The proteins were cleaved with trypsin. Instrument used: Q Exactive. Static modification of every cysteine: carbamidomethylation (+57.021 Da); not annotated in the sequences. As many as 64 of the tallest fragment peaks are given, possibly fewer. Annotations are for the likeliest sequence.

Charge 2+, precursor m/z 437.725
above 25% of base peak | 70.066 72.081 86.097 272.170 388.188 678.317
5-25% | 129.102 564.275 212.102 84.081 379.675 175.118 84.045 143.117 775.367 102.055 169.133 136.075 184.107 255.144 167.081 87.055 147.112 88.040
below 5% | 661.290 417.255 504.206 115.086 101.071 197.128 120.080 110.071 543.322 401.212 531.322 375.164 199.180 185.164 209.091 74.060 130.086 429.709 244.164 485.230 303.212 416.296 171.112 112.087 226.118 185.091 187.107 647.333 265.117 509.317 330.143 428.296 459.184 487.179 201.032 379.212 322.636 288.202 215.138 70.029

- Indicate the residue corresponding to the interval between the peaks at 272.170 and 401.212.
  Delta = 129.042; match: glutamate (E) (residue mass 129.043).

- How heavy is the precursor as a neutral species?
  The expression (m/z − 1.00728) × 2 evaluates to 873.435 Da.

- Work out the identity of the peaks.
  70.07 (P immonium); 72.08 (V immonium); 84.05 (E-H2O immonium); 87.06 (N immonium); 102.06 (E immonium); 112.09 (R-NH3 immonium); 136.08 (Y immonium); 169.13 (a_2); 175.12 (y_1); 184.11 (int(PN-CO)); 197.13 (b_2); 212.10 (int(PN)); 255.14 (y_2-NH3); 272.17 (y_2); 375.16 (int(PNY)); 379.68 (y_6-NH3^2); 388.19 (y_6^2); 401.21 (y_3); 504.21 (int(PNYE)); 564.28 (y_4); 661.29 (y_5-NH3); 678.32 (y_5); 775.37 (y_6)

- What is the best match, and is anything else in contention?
  VPNYEPR, 99%

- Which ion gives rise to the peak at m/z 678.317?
  m/z 678.317 is assigned as y_5, that is, the last 5 residues (NYEPR), charge 1+.

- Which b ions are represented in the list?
  b2.

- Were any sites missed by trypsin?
  It has none.

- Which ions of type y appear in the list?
  y1, y2, y3, y4, y5 and y6.